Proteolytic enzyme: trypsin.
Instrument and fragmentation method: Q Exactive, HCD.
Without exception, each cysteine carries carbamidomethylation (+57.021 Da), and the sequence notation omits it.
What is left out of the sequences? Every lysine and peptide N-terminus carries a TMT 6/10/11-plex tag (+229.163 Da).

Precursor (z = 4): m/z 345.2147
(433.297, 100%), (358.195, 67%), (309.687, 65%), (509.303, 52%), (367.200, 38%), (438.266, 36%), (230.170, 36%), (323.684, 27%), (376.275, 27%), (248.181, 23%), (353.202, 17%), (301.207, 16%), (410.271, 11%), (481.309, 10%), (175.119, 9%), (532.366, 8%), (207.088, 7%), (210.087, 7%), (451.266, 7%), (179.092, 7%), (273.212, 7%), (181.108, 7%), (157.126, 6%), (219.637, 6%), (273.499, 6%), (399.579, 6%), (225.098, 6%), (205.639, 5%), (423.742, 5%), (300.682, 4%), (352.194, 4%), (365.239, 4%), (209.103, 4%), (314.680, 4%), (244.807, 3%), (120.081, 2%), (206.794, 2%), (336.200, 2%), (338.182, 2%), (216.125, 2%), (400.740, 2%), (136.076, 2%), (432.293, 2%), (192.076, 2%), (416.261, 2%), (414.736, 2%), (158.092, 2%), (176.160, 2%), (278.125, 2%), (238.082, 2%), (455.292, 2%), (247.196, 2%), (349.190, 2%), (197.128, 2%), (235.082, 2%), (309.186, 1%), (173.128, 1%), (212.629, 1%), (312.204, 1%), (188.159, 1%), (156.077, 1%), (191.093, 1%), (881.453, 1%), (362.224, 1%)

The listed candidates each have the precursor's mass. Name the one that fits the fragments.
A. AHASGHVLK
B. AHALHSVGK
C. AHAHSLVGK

It is C, AHAHSLVGK. Match counts for b and y ions: 5 for A, 8 for B and 11 for C.

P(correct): 99%
Matched peaks:
181.108	internal HA-CO
207.088	internal HS-H2O
209.103	internal HA
216.125	b4 3+
219.637	b2 2+
225.098	internal HS
230.170	tag ion
273.212	a1
301.207	b1
314.680	b4-H2O 2+
323.684	b4 2+
338.182	internal HSL
358.195	b5-H2O 2+
367.200	b5 2+
376.275	y1
410.271	a2
414.736	b6-H2O 2+
423.742	b6 2+
433.297	y2
438.266	b2
481.309	a3
509.303	b3
532.366	y3